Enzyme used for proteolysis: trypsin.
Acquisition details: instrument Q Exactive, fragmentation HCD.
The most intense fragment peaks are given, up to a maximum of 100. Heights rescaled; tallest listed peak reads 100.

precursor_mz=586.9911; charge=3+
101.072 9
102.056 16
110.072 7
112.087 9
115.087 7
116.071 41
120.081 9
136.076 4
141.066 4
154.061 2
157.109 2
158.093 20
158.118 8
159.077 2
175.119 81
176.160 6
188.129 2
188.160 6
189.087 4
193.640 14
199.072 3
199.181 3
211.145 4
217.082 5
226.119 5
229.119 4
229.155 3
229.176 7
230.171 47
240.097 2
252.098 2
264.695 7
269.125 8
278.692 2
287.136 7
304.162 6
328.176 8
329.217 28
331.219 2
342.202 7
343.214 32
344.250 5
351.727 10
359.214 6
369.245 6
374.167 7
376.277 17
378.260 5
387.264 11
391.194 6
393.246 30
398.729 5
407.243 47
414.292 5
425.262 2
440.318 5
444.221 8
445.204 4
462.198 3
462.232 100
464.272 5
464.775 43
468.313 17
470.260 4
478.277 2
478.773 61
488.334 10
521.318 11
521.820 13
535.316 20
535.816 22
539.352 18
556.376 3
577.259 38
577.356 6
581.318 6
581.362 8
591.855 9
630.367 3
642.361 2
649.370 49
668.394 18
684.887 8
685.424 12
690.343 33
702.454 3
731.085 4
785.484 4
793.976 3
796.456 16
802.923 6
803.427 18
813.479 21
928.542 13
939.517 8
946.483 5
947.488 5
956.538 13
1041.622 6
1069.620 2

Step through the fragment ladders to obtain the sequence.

Charge 3+ and m/z 586.9911 put the neutral mass of the precursor at 1757.951 Da.

Stepping through the y ions from the C-terminus, beginning from water plus a proton (19.018):
y1 175.119: +156.101 = R
y2 304.162: +129.043 = E
y3 391.194: +87.032 = S
y4 462.232: +71.038 = A
y5 577.259: +115.027 = D
y6 690.343: +113.084 = L/I
y7 803.427: +113.084 = L/I
y8 946.483: +143.056 = E(+14.02)
Last y ion to MH+: 812.48 = a gap, not read here

b ions, from the N-terminus, starting at a proton (1.007):
b? 556.376: +555.369 = a gap, not read here
b? 685.424: +129.048 = E
b? 813.479: +128.055 = Q
b? 956.538: +143.059 = E(+14.02)
b? 1069.620: +113.082 = L/I

Result: <gap 555.369>EQE[Methyl]LLDASER, incomplete where a mass is shown. L = Leu or Ile.

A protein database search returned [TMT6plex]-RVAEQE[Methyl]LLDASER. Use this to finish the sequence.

555.369 = [TMT6plex]-RVA (calculated 555.370)
Peptide mass: 1757.947 Da (calculated).

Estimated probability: 90%
Annotated peaks: 101.072 immonium Q, 102.056 immonium E, 112.087 immonium R-NH3, 141.066 int AS-H2O, 157.109 y1-H2O, 158.093 y1-NH3, 159.077 int AS, 175.119 y1, 189.087 int SE-CO, 193.640 b1²⁺, 199.072 int SE-H2O, 217.082 int SE, 229.119 int LD, 230.171 intact tag, 278.692 b3²⁺, 287.136 y2-NH3, 304.162 y2, 342.202 int LLD, 343.214 b4²⁺, 374.167 y3-NH3, 391.194 y3, 398.729 b5-NH3²⁺, 407.243 b5²⁺, 444.221 y4-H2O, 445.204 y4-NH3, 462.232 y4, 468.313 b2-NH3, 470.260 b6-NH3²⁺, 478.773 b6²⁺, 535.316 b7²⁺, 535.816 b7²⁺ isotope, 539.352 b3-NH3, 556.376 b3, 577.259 y5, 581.318 p-NH3³⁺, 591.855 b8²⁺, 649.370 b9²⁺, 668.394 b4-NH3, 684.887 b10²⁺, 685.424 b4, 690.343 y6, 785.484 a5, 796.456 b5-NH3, 803.427 y7, 813.479 b5, 928.542 a6, 939.517 b6-NH3, 946.483 y8, 947.488 y8 isotope, 956.538 b6, 1041.622 a7, 1069.620 b7